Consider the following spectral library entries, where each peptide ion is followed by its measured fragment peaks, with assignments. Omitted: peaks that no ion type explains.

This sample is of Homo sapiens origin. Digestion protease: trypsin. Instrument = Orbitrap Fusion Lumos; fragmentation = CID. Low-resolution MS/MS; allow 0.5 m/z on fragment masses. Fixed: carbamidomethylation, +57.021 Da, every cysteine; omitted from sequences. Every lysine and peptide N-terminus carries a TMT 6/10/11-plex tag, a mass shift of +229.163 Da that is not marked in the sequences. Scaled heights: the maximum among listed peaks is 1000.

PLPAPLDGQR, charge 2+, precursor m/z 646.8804
933.6	1000 [b7]
360.2	658 [y3]
853.4	646 [y8]
440.3	407 [b2]
608.4	207 [b4]
412.3	196 [a2]
637.9	98 [precursor-H2O++]
1118.6	75 [b9]
818.5	74 [b6]
685.3	59 [y6]
966.5	44 [y9]
580.4	27 [a4]
990.5	25 [b8]
854.4	25 [y8 isotope]
835.4	22 [y8-H2O]
361.1	13 [y3 isotope]
441.2	11 [b2 isotope]
Probability correct: 99%